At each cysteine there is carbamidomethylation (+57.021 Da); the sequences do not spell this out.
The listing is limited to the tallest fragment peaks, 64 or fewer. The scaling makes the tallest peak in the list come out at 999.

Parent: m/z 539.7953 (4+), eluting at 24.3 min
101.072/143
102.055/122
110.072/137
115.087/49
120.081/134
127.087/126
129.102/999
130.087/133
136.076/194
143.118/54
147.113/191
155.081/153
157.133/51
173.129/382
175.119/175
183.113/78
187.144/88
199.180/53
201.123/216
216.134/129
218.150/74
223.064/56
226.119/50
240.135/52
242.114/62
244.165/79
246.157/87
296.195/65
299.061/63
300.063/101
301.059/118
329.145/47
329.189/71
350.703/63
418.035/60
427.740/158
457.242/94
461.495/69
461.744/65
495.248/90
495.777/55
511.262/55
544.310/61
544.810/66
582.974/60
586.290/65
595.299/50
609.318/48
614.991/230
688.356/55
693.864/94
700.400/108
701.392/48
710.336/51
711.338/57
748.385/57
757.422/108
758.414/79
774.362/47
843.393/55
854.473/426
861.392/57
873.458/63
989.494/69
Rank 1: LSLPGSSKSETSKPGPSGLQAK (probable, 90%)
Mods: none
Monoisotopic mass: 2155.1485 Da
Precursor mass error: +1.7 ppm
Matched intensity: 55%
Backbone bonds with an ion: 9 of 21
From protein: E3 ubiquitin-protein ligase TRIP12 (TRIP12, Q14669)
Residues: 277-298
Observed mass: 2155.152 Da
Annotated peaks:
imm(Q) 101.07
imm(E) 102.06
y1-18 129.10
y1-17 130.09
y1 147.11
a2 173.13
b2-18 183.11
b2 201.12
y2 218.15
int. PGS 242.11
b3-18 296.20
int. PGSS 329.15
y7(2+) 350.70
y9(2+) 427.74
int. PGSSK 457.24
y19(4+) 461.50
y19(4+) 13C 461.74
y19(3+) 614.99
y14(2+) 693.86
y7 700.40
y8 757.42
y9 854.47
y18(2+) 873.46

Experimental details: The sample material stems from Homo sapiens. Protein digestion was performed with trypsin. Fragmentation type: HCD.